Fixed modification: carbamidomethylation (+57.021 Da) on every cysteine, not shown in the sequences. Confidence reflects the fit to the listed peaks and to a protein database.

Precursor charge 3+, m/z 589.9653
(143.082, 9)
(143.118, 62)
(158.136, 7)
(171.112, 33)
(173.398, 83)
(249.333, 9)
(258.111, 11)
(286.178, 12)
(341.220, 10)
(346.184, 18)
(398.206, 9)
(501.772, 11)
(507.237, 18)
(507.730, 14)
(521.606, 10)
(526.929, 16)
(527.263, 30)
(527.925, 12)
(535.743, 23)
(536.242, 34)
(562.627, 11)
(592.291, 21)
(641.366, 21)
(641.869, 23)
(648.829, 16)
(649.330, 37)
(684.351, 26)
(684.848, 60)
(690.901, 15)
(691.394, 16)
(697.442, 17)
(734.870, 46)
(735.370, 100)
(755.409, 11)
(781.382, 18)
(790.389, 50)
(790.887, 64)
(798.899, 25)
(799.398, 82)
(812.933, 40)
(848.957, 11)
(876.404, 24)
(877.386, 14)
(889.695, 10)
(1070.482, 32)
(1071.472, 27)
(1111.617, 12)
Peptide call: AVQTALIGHCELQ[Deamidated]GNR
Confidence: outside chance
Alternatives: AVQ[Deamidated]TALIGHCELQGNR (outside chance)
Neutral mass: 1766.874 Da
Annotated peaks for the leading candidate: 143.118 (a2); 171.112 (b2); 286.178 (int TAL); 346.184 (y3); 507.730 (y8²⁺); 536.242 (y9²⁺); 649.330 (y11²⁺); 684.848 (y12²⁺); 697.442 (b7); 735.370 (y13²⁺); 790.389 (y14-H2O²⁺); 790.887 (y14-NH3²⁺); 799.398 (y14²⁺); 877.386 (y7); 1071.472 (y9)

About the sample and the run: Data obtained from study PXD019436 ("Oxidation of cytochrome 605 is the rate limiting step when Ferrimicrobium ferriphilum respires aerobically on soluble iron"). Species of origin: Ferrimicrobium acidiphilum DSM 19497. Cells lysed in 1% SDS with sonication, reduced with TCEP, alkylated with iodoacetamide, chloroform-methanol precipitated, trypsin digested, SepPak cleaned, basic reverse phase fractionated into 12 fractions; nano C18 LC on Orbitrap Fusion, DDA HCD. Sample conditions: run type: fraction series; strain: DSM 19497; material: cells; fraction: basic reverse phase fraction 03. The proteins had been digested by trypsin. Note that the data were acquired on Orbitrap Fusion with HCD fragmentation.